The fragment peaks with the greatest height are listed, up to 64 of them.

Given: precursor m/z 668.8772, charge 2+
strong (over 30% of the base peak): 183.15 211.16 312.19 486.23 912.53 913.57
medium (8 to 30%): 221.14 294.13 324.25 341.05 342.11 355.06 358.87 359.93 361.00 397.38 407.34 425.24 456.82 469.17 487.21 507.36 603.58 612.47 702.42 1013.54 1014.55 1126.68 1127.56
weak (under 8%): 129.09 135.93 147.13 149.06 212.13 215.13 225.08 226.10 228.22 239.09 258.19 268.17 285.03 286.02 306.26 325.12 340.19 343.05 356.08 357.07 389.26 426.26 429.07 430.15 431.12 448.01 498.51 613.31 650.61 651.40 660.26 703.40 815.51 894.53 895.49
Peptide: LPLTPLSEPNQK
Estimated probability: 0.99
Modified residues: none
Formula: C60H101N15O19
Explained intensity: 64%
Cleavages seen: 9 of 11
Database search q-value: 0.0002
Organism: Ruminiclostridium cellulolyticum
Neutral mass: 1335.740 Da
Ions assigned: 129.09 (y1-H2O); 147.13 (y1); 183.15 (a2); 211.16 (b2); 258.19 (y2-NH3); 306.26 (b3-H2O); 324.25 (b3); 389.26 (y3); 397.38 (a4); 407.34 (b4-H2O); 425.24 (b4); 426.26 (b4 13C); 456.82 (y8^2); 469.17 (y4-NH3); 486.23 (y4); 487.21 (y4 13C); 507.36 (y9^2); 603.58 (y11-H2O^2); 612.47 (y11^2); 702.42 (y6); 703.40 (y6 13C); 815.51 (y7); 894.53 (y8-H2O); 895.49 (y8-NH3); 912.53 (y8); 913.57 (y8 13C); 1013.54 (y9); 1014.55 (y9 13C); 1126.68 (y10); 1127.56 (y10 13C)

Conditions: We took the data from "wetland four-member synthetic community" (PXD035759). The sample: organism: Ruminiclostridium cellulolyticum + Desulfovibrio vulgaris + Methanospirillum hungatei + Methanosaeta concilii; strain: H10 + Hildenborough + JF-1 + GP6; material: cells (quad-culture cell pellet); medium: modified VM medium with 10 g/L cellulose. The protease used was trypsin. Spectra were acquired by HCD fragmentation; the instrument was LTQ Orbitrap Elite. Low-resolution MS/MS; allow 0.5 m/z on fragment masses.